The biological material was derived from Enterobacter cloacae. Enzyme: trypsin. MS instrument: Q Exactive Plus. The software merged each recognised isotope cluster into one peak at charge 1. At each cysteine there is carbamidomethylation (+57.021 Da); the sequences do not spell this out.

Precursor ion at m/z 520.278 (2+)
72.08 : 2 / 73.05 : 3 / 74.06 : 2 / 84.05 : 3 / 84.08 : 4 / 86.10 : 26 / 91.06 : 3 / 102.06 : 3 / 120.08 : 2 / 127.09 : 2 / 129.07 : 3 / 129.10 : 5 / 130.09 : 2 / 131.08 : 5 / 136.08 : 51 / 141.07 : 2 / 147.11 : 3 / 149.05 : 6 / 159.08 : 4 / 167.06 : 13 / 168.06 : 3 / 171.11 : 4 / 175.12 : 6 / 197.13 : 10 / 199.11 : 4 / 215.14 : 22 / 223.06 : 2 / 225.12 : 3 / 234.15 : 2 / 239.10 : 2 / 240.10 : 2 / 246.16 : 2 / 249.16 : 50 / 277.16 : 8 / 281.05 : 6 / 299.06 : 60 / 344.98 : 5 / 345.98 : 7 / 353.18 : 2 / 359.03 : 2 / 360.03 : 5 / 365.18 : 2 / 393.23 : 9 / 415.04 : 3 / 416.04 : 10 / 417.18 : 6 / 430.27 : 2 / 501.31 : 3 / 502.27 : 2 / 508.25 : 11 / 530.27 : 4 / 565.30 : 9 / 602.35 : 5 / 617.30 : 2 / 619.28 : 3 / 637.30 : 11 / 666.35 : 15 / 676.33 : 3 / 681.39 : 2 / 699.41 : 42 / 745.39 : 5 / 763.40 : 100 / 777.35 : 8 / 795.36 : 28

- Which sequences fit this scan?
    YLPTAM[Oxidation]LSK: very strong

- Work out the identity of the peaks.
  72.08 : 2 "?" / 73.05 : 3 "?" / 74.06 : 2 "imm(T)" / 84.05 : 3 "?" / 84.08 : 4 "imm(K-17)" / 86.10 : 26 "imm(L/I)" / 91.06 : 3 "?" / 102.06 : 3 "?" / 120.08 : 2 "?" / 127.09 : 2 "?" / 129.07 : 3 "?" / 129.10 : 5 "y1-18" / 130.09 : 2 "y1-17" / 131.08 : 5 "?" / 136.08 : 51 "imm(Y)" / 141.07 : 2 "?" / 147.11 : 3 "y1" / 149.05 : 6 "?" / 159.08 : 4 "?" / 167.06 : 13 "?" / 168.06 : 3 "?" / 171.11 : 4 "internal-PT-28" / 175.12 : 6 "?" / 197.13 : 10 "?" / 199.11 : 4 "internal-PT" / 215.14 : 22 "?" / 223.06 : 2 "?" / 225.12 : 3 "?" / 234.15 : 2 "y2" / 239.10 : 2 "?" / 240.10 : 2 "?" / 246.16 : 2 "?" / 249.16 : 50 "a2" / 277.16 : 8 "b2" / 281.05 : 6 "?" / 299.06 : 60 "?" / 344.98 : 5 "?" / 345.98 : 7 "?" / 353.18 : 2 "?" / 359.03 : 2 "?" / 360.03 : 5 "?" / 365.18 : 2 "?" / 393.23 : 9 "?" / 415.04 : 3 "?" / 416.04 : 10 "?" / 417.18 : 6 "internal-PTAM[Oxidation]" / 430.27 : 2 "y4-64" / 501.31 : 3 "y5-64" / 502.27 : 2 "?" / 508.25 : 11 "?" / 530.27 : 4 "internal-PTAM[Oxidation]L" / 565.30 : 9 "y5" / 602.35 : 5 "y6-64" / 617.30 : 2 "internal-PTAM[Oxidation]LS" / 619.28 : 3 "?" / 637.30 : 11 "?" / 666.35 : 15 "y6" / 676.33 : 3 "?" / 681.39 : 2 "?" / 699.41 : 42 "y7-64" / 745.39 : 5 "y7-18" / 763.40 : 100 "y7" / 777.35 : 8 "?" / 795.36 : 28 "?"

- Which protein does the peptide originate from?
  Thymidine phosphorylase (deoA, A0A7H8UCJ4), residues 333 to 341.

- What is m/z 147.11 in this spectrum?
  m/z 147.11 corresponds to y1, i.e. the last residue (K), charge 1+.